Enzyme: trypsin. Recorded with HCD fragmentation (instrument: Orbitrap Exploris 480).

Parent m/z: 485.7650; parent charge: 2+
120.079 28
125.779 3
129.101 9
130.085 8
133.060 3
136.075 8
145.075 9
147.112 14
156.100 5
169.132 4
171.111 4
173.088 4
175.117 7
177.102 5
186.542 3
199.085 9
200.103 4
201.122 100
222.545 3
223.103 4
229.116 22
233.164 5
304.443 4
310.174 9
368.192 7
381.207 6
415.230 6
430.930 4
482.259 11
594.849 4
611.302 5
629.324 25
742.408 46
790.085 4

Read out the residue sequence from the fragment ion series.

A precursor at m/z 485.7650 with charge 2+ means a neutral mass of 969.515 Da.

Reading the y ions from the C-terminus, with water plus a proton (19.018) as the start:
y1 147.112: +128.094 = K
y2 310.174: +163.062 = Y
y3 381.207: +71.033 = A
y4 482.259: +101.052 = T
y5 629.324: +147.065 = F
y6 742.408: +113.084 = L/I
The last y ion falls 228.11 short of MH+, which corresponds to a gap (could be D + L/I, or E + V, in either order)

From these steps alone: (228.11 Da)LFTAYK. L = Leu or Ile.

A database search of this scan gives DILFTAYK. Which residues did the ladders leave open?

228.11: DI, 228.111 by calculation
The peptide's calculated mass is 969.517 Da.

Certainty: 0.99
Fragment assignments:
mz,ion
201.122,a2
742.408,y6
120.079,imm F
629.324,y5
229.116,b2
147.112,y1
482.259,y4
310.174,y2
129.101,y1-18
130.085,y1-17
136.075,imm Y
381.207,y3